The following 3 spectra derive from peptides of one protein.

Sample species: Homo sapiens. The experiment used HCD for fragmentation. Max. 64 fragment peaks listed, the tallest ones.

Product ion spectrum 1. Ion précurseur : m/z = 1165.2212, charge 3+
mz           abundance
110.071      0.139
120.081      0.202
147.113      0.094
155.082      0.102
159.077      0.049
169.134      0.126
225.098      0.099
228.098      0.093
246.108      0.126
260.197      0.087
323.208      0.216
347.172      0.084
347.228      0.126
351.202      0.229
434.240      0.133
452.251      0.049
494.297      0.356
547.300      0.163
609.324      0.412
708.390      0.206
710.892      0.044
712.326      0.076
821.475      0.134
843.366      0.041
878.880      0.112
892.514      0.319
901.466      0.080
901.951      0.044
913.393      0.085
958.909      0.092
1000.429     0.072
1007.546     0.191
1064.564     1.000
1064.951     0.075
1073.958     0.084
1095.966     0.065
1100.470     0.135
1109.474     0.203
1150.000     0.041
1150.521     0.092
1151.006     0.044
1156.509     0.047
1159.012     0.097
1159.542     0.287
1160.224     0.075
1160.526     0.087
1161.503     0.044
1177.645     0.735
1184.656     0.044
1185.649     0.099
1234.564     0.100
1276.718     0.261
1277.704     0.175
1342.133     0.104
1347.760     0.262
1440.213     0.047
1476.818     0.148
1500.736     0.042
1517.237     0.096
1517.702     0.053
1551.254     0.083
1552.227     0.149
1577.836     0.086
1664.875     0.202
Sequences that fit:
* [Acetyl]-SFC[Carbamidomethyl]PGPVTLC[Carbamidomethyl]SDLESHSTEAVLGDALVDFSLK - confident, 99%
What each peak is:
m/z 110.071: imm. H
m/z 120.081: imm. F
m/z 147.113: y1
m/z 155.082: internal PG
m/z 225.098: internal SH
m/z 260.197: y2
m/z 347.228: y3
m/z 351.202: internal PGPV
m/z 452.251: internal PGPVT
m/z 494.297: y4
m/z 609.324: y5
m/z 708.390: y6
m/z 821.475: y7
m/z 892.514: y8
m/z 901.466: y17^2+
m/z 958.909: b17^2+
m/z 1000.429: b18-H2O^2+
m/z 1007.546: y9
m/z 1064.564: y10
m/z 1064.951: b19-H2O^2+
m/z 1073.958: b19^2+
m/z 1100.470: b20-H2O^2+
m/z 1109.474: b20^2+
m/z 1150.000: b21-H2O^2+
m/z 1159.012: b21^2+
m/z 1159.542: prec-NH3^3+
m/z 1161.503: b10
m/z 1177.645: y11
m/z 1276.718: y12
m/z 1347.760: y13
m/z 1577.836: y15
m/z 1664.875: y16

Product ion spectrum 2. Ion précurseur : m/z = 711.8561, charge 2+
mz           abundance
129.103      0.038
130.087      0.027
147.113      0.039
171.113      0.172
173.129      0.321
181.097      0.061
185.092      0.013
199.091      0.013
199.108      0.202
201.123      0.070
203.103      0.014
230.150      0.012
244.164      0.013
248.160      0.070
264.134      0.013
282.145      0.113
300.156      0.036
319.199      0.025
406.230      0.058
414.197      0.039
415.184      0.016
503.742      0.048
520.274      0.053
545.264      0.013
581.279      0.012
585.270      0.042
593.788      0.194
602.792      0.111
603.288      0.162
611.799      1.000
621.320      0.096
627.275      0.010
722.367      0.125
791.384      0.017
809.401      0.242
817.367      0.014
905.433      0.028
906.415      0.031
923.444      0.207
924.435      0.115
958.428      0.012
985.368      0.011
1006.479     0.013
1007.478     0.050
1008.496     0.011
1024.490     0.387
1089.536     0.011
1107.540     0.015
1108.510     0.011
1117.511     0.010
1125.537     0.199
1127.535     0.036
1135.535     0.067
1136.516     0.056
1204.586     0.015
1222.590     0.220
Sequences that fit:
* SLPTTNSTTNSATK - confident, 99%
What each peak is:
m/z 129.103: y1-H2O
m/z 130.087: y1-NH3
m/z 147.113: y1
m/z 171.113: internal PT-CO
m/z 173.129: a2
m/z 181.097: internal PT-H2O
m/z 185.092: internal TT-H2O
m/z 199.108: internal PT
m/z 201.123: b2
m/z 203.103: internal TT
m/z 230.150: y2-H2O
m/z 248.160: y2
m/z 282.145: internal PTT-H2O
m/z 300.156: internal PTT
m/z 319.199: y3
m/z 406.230: y4
m/z 414.197: internal PTTN
m/z 503.742: y10-H2O^2+
m/z 520.274: y5
m/z 602.792: y12-H2O^2+
m/z 603.288: y12-NH3^2+
m/z 611.799: y12^2+
m/z 621.320: y6
m/z 722.367: y7
m/z 791.384: y8-H2O
m/z 809.401: y8
m/z 905.433: y9-H2O
m/z 906.415: y9-NH3
m/z 923.444: y9
m/z 1006.479: y10-H2O
m/z 1024.490: y10
m/z 1108.510: y11-NH3
m/z 1125.537: y11
m/z 1204.586: y12-H2O
m/z 1222.590: y12

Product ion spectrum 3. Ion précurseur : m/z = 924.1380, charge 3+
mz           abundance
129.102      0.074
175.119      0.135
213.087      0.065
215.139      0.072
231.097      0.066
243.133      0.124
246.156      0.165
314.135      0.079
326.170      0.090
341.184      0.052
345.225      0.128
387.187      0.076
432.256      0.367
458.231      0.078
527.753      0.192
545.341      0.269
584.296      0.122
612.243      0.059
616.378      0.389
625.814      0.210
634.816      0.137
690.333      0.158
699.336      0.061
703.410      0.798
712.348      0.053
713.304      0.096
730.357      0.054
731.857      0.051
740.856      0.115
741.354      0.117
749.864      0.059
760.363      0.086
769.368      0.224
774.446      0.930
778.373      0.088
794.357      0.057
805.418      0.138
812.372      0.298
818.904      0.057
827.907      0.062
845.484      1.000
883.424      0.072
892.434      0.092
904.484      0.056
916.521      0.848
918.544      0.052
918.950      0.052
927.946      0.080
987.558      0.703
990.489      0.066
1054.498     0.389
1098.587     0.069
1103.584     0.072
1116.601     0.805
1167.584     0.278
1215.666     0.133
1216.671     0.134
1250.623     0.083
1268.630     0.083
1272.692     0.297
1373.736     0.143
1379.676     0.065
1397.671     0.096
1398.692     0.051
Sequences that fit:
* AM[Oxidation]QHQTVLELTETGVEAAAASAISVAR - confident, 99%
What each peak is:
m/z 175.119: y1
m/z 213.087: internal TE-H2O
m/z 215.139: internal LT
m/z 231.097: internal TE
m/z 243.133: internal LE
m/z 246.156: y2
m/z 345.225: y3
m/z 387.187: internal ETGV
m/z 432.256: y4
m/z 527.753: b9^2+
m/z 545.341: y5
m/z 584.296: b10^2+
m/z 616.378: y6
m/z 625.814: b11-H2O^2+
m/z 634.816: b11^2+
m/z 690.333: b12-H2O^2+
m/z 699.336: b12^2+
m/z 703.410: y7
m/z 713.304: b6
m/z 740.856: b13-H2O^2+
m/z 741.354: b13-NH3^2+
m/z 749.864: b13^2+
m/z 769.368: b14-H2O^2+
m/z 774.446: y8
m/z 778.373: b14^2+
m/z 794.357: b7-H2O
m/z 812.372: b7
m/z 818.904: b15-H2O^2+
m/z 827.907: b15^2+
m/z 845.484: y9
m/z 883.424: b16-H2O^2+
m/z 892.434: b16^2+
m/z 916.521: y10
m/z 918.950: b17-H2O^2+
m/z 927.946: b17^2+
m/z 987.558: y11
m/z 1054.498: b9
m/z 1098.587: y12-H2O
m/z 1103.584: b10-CH4SO
m/z 1116.601: y12
m/z 1167.584: b10
m/z 1215.666: y13
m/z 1216.671: y13 13C
m/z 1250.623: b11-H2O
m/z 1268.630: b11
m/z 1272.692: y14
m/z 1373.736: y15
m/z 1397.671: b12

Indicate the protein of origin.
Plasma protease C1 inhibitor (SERPING1, P05155).

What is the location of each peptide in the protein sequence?
SLPTTNSTTNSATK (64-77), SFCPGPVTLCSDLESHSTEAVLGDALVDFSLK (121-152), AMQHQTVLELTETGVEAAAASAISVAR (440-466).

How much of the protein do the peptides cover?
15% (73 of 500 residues).